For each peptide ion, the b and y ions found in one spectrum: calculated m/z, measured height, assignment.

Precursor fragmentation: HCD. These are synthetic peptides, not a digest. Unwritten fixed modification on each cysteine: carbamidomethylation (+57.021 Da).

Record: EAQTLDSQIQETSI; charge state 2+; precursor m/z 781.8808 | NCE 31
132.102:34 y1
201.087:8 b2
219.134:100 y2
320.182:20 y3
329.146:25 b3
430.193:22 b4
449.224:5 y4
543.277:16 b5
577.283:12 y5
658.304:21 b6
690.367:3 y6
745.336:10 b7
818.425:1 y7
873.395:23 b8
986.479:13 b9
1020.484:2 y9
1114.537:2 b10
1234.616:1 y11
1243.580:4 b11
1431.660:1 b13

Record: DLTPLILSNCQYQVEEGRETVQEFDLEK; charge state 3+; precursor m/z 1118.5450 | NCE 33
147.113:29 y1
229.118:75 b2
276.155:22 y2
330.166:55 b3
389.239:31 y3
504.266:25 y4
651.335:29 y5
653.387:11 b6
968.468:18 y16^2+
1007.504:13 y8
1108.552:14 y9
1194.045:14 y19^2+
1294.582:62 y21^2+
1351.124:70 y22^2+
1352.150:100 b23^2+
1450.717:21 y12
1512.735:29 y25^2+

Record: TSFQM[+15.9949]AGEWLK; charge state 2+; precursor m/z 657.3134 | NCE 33
147.113:100 y1
189.087:17 b2
260.197:16 y2
446.276:15 y3
489.739:8 y8^2+
575.319:7 y4
632.340:25 y5
703.377:39 y6
850.413:30 y7
978.471:14 y8
1125.540:8 y9

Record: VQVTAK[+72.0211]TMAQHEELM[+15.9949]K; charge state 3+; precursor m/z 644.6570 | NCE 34
147.113:29 y1
228.134:100 b2
294.148:11 y2
327.203:10 b3
428.250:7 b4
501.240:15 y8^2+
536.275:8 y4
617.284:7 y10^2+
665.317:7 y5
717.342:14 y11^2+
752.860:9 y12^2+
802.376:13 y6
803.384:14 y13^2+
852.918:9 y14^2+
930.435:5 y7
1001.472:15 y8
1132.513:11 y9
1233.560:23 y10

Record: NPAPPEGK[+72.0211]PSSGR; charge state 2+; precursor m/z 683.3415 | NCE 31
175.119:18 y1
212.103:55 b2
232.140:1 y2
283.140:21 b3
319.172:1 y3
406.204:3 y4
432.217:2 b8^2+
445.222:3 y8^2+
480.743:1 b9^2+
493.749:7 y9^2+
503.257:8 y5
542.275:100 y10^2+
577.794:2 y11^2+
596.286:2 b12^2+
760.395:11 y7
863.426:2 b8
889.437:2 y8
960.479:1 b9
986.490:15 y9
1083.543:68 y10
1154.580:2 y11

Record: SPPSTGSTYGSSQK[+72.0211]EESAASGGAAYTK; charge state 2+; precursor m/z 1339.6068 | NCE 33
147.113:25 y1
185.092:68 b2
248.160:58 y2
411.224:55 y3
482.261:39 y4
667.341:55 y7
754.373:100 y8
825.410:41 y9
896.447:39 y10
983.479:48 y11
1241.564:35 y13
1296.091:47 y26^2+

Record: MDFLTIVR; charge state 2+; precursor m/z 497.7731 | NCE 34
175.119:38 y1
247.075:59 b2
274.187:10 y2
387.271:15 y3
394.143:19 b3
488.319:100 y4
601.403:61 y5
748.472:95 y6
863.499:85 y7

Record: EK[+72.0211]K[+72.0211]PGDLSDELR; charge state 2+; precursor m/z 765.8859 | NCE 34
175.119:15 y1
288.203:9 y2
330.166:11 b2
417.246:7 y3
501.249:7 y9^2+
530.282:12 b3
532.273:2 y4
601.307:4 y10^2+
619.305:5 y5
732.389:15 y6
847.416:3 y7
904.437:8 y8
1001.490:100 y9
1201.606:12 y10
1243.569:1 b10

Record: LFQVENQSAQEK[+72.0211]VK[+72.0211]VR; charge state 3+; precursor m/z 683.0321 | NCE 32
175.119:100 y1
261.160:30 b2
274.187:27 y2
287.190:6 y4^2+
389.218:39 b3
474.303:66 y3
488.287:12 b4
515.798:2 y7^2+
573.372:71 y4
617.329:19 b5
731.372:8 b6
737.862:5 b12^2+
773.488:42 y5
787.396:6 b13^2+
859.431:13 b7
902.531:52 y6
1017.500:3 b9
1030.589:28 y7
1101.626:11 y8
1188.658:10 y9
1274.601:3 b11
1316.717:7 y10

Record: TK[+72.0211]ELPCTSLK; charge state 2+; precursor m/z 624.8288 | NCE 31
147.113:43 y1
260.197:12 y2
302.171:94 b2
321.179:1 b5^2+
347.229:14 y3
431.214:100 b3
448.277:14 y4
451.718:4 b7^2+
544.298:7 b4
641.350:2 b5
705.360:8 y6
801.381:2 b6

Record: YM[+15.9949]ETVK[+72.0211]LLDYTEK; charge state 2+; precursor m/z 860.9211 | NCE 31
147.113:100 y1
276.155:22 y2
311.106:64 b2
377.203:21 y3
420.694:1 b6^2+
440.149:28 b3
540.266:83 y4
541.196:18 b4
541.292:20 y8^2+
640.265:9 b5
655.293:51 y5
705.872:7 y11^2+
723.347:3 b11^2+
768.377:37 y6
779.389:13 y12^2+
881.461:23 y7
1081.578:49 y8
1180.646:7 y9
1281.694:12 y10
1410.736:23 y11

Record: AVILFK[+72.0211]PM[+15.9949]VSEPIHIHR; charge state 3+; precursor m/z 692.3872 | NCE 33
171.113:54 b2
175.119:31 y1
284.197:45 b3
312.178:16 y2
386.732:11 y6^2+
397.281:6 b4
425.262:9 y3
544.304:8 y9^2+
544.315:8 b9^2+
562.321:12 y4
666.348:100 y11^2+
757.420:25 b13^2+
766.406:18 y12^2+
772.458:54 y6
901.500:9 y7
988.532:36 y8
1087.601:26 y9
1331.689:41 y11